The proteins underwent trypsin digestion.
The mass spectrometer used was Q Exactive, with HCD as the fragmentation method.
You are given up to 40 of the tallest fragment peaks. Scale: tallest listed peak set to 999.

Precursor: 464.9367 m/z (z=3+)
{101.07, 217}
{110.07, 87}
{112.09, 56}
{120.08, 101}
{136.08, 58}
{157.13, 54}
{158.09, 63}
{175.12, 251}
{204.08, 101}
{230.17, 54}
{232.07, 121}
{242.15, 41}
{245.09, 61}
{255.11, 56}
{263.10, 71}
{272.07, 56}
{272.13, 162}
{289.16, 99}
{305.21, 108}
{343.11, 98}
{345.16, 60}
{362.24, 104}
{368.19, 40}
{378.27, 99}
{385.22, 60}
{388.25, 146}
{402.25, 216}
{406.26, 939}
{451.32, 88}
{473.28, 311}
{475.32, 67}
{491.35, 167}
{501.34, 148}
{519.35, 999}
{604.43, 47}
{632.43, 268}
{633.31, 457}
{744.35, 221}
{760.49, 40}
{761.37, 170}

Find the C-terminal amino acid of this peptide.
Arginine, symbol R.

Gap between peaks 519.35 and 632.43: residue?
Measured gap 113.08 versus residue mass 113.08: a match to leucine or isoleucine (L/I).

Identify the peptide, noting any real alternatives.
1. [TMTpro]-TILQC[Carbamidomethyl]ALNR, 99%

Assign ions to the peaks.
101.07 -> immonium Q; 112.09 -> immonium R-NH3; 158.09 -> y1-NH3; 175.12 -> y1; 204.08 -> C[Carbamidomethyl]A-CO internal; 232.07 -> C[Carbamidomethyl]A internal; 242.15 -> LQ internal; 272.13 -> y2-NH3; 289.16 -> y2; 305.21 -> intact tag; 345.16 -> C[Carbamidomethyl]AL internal; 378.27 -> a1; 385.22 -> y3-NH3; 402.25 -> y3; 406.26 -> b1; 473.28 -> y4; 491.35 -> a2; 501.34 -> b2-H2O; 519.35 -> b2; 604.43 -> a3; 632.43 -> b3; 633.31 -> y5; 744.35 -> y6-NH3; 760.49 -> b4; 761.37 -> y6

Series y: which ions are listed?
y1, y2, y3, y4, y5 and y6.

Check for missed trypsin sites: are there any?
None were missed.

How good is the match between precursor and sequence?
From the calculated m/z, 464.9366, an error of +0.2 ppm follows.